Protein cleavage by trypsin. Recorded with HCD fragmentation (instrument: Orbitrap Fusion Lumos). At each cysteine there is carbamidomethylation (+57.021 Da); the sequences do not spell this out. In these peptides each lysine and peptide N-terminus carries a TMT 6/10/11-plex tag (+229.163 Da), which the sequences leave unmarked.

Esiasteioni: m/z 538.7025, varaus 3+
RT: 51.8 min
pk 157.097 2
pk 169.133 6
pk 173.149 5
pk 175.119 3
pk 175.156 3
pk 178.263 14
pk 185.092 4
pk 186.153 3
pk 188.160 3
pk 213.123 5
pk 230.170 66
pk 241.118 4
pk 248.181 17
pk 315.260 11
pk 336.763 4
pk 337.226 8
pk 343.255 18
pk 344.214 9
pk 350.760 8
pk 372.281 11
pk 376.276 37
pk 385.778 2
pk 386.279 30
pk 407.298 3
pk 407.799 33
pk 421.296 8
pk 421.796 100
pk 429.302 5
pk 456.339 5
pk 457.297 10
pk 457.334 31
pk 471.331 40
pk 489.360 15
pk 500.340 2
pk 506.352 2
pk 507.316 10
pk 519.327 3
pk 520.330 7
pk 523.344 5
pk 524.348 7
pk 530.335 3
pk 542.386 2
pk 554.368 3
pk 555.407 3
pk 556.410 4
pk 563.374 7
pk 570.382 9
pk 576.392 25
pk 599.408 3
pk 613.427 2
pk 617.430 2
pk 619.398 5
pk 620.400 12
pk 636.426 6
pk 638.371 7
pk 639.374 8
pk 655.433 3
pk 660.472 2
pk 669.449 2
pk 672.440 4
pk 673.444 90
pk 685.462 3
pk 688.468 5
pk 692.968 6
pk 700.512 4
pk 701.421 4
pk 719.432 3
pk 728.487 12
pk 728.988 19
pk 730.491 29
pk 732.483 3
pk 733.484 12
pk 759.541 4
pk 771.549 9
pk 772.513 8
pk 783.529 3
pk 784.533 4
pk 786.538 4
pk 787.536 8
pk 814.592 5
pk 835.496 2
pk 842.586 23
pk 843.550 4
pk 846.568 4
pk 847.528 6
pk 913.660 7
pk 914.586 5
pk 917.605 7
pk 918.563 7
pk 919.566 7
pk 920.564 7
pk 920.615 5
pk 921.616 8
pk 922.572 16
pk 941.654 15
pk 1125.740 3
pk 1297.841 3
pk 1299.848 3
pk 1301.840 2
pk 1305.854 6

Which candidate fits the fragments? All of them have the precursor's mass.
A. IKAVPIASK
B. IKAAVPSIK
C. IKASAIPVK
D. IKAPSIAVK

Answer: B
Matched b and y ions per candidate: 10 for A, 20 for B, 10 for C and 10 for D.

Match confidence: 99%
Ions assigned:
157.097 int PS-CO
185.092 int PS
230.170 cleaved tag
315.260 a1
337.226 y4++
343.255 b1
350.760 b2++
376.276 y1
386.279 b3++
421.796 b4++
429.302 int KA
471.331 b5++
489.360 y2
500.340 int KAA
554.368 b7-H2O++
563.374 b7++
576.392 y3
599.408 int KAAV
636.426 y8++
655.433 y4-H2O
673.444 y4
700.512 b2
771.549 b3
772.513 y5
814.592 a4
842.586 b4
843.550 y6
913.660 a5
914.586 y7
941.654 b5
1125.740 b7